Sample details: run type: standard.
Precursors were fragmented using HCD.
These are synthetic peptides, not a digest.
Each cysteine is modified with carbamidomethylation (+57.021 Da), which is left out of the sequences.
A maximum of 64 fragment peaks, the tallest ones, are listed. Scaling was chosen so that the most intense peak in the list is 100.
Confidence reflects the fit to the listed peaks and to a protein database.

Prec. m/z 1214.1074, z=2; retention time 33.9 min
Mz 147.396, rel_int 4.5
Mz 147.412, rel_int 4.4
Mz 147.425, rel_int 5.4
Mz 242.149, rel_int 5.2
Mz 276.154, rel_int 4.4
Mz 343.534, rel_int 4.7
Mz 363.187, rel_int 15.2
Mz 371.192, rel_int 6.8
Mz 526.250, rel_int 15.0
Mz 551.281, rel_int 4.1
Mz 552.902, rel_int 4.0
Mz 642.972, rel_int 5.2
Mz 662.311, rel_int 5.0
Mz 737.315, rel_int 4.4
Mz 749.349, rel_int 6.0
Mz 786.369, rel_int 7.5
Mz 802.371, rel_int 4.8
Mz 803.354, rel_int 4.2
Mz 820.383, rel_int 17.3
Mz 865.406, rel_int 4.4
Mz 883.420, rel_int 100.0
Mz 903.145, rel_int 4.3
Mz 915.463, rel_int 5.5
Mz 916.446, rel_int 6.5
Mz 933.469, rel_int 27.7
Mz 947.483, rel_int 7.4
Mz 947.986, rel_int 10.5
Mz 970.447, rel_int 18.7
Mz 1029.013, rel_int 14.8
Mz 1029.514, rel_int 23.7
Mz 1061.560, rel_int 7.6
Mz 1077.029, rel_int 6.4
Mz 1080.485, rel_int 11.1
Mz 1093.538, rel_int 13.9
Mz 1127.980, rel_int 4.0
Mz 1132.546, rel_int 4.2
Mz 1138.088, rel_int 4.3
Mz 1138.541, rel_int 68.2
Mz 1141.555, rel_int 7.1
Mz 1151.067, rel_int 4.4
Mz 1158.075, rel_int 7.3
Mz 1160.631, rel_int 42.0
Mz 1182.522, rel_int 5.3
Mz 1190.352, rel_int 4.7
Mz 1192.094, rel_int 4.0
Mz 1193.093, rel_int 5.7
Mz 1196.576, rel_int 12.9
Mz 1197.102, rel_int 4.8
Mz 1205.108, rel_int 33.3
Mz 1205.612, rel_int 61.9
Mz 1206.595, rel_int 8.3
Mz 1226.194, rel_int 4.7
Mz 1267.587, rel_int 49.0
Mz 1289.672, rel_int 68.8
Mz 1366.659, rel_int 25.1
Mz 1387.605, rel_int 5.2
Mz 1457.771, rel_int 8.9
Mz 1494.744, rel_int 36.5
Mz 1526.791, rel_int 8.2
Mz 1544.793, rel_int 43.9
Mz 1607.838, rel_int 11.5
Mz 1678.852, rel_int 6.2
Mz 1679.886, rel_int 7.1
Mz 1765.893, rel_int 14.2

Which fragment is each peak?
y2 +EK = 276.154, y3 +S = 363.187, y4 +Y = 526.250, y6 +PY = 786.369, y7 +P = 883.420, y8 +S = 970.447, y10 +PA = 1138.541, y11 +E = 1267.587, y12 +V = 1366.659, y13 +K = 1494.744, y14 +I = 1607.838, y15 +A = 1678.852, y16 +S = 1765.893, y17^2 +Q = 947.483, y18^2 +Y = 1029.013, y19^2 +E = 1093.538, b2 +LQ = 242.149, b3 +E = 371.192, b5 +YQ = 662.311, b6 +S = 749.349, b7 +A = 820.383, b8 +I = 933.469, b9 +K = 1061.560, b10 +V = 1160.631, b11 +E = 1289.672, b13 +PA = 1457.771, b14 +S = 1544.793, y7-H2O = 865.406, b7-H2O = 802.371, b7-NH3 = 803.354, b8-H2O = 915.463, b8-NH3 = 916.446, b14-H2O = 1526.791, b20-NH3^2 = 1132.546, precursor-H2O^2 = 1205.108, internal PPYYSE = 737.315, y17^2+i = 947.986, y18^2+i = 1029.514, precursor-H2O^2+i = 1205.612

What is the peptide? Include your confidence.
1) LQEYQSAIKVEPASPPYYSEK, firm, 99%

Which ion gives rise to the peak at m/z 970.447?
At m/z 970.447 the ion is y8, which denotes the last 8 residues (SPPYYSEK), charge 1+.

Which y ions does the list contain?
y2, y3, y4, y6, y7, y8, y10, y11, y12, y13, y14, y15, y16, y17, y18 and y19.

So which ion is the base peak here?
m/z 883.420 is y7: the last 7 residues (PPYYSEK), charge 1+.

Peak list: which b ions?
b2, b3, b5, b6, b7, b8, b9, b10, b11, b13 and b14.